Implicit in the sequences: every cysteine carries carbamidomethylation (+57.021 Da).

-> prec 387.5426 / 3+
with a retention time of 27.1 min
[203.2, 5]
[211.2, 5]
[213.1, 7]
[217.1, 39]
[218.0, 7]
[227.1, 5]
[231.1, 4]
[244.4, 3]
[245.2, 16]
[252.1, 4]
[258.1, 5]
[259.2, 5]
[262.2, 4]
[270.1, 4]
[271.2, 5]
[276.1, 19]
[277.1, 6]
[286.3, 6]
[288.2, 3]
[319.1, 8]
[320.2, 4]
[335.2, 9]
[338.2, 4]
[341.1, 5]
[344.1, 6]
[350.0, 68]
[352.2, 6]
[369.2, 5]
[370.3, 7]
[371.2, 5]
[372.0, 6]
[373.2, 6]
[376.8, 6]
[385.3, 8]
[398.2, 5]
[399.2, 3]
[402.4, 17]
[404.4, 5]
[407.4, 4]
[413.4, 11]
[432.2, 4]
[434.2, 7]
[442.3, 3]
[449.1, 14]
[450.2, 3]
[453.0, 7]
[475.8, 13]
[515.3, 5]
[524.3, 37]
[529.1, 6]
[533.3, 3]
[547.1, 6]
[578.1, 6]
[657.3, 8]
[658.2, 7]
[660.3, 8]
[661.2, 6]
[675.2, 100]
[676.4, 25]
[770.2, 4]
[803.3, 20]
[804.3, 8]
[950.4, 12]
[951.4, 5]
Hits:
1. LPFKPENGMK (confidence 0.99)
Explained intensity: 53% | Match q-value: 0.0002 | From protein: Exodeoxyribonuclease 7 large subunit (xseA, P54521) | Organism: Bacillus subtilis
Interpreted peaks: 335.2 (y3 +GMK); 449.1 (y4 +N); 578.1 (y5 +E); 675.2 (y6 +P); 338.2 (y6++); 803.3 (y7 +K); 402.4 (y7++); 950.4 (y8 +F); 475.8 (y8++); 524.3 (y9++ +P); 350.0 (y9+++); 211.2 (b2 +LP); 413.4 (b7++); 450.2 (y4 13C); 676.4 (y6 13C); 804.3 (y7 13C); 951.4 (y8 13C)

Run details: This one is from Bacillus subtilis subsp. subtilis NCIB 3610 = ATCC 6051 = DSM 10. Sample conditions: strain: NCIB 3610; material: pellicle biofilm cells; time: 28 h. Proteins were cut into peptides with trypsin. Dissociation method: HCD. Fragments were measured at unit resolution, so match them within 0.5 m/z.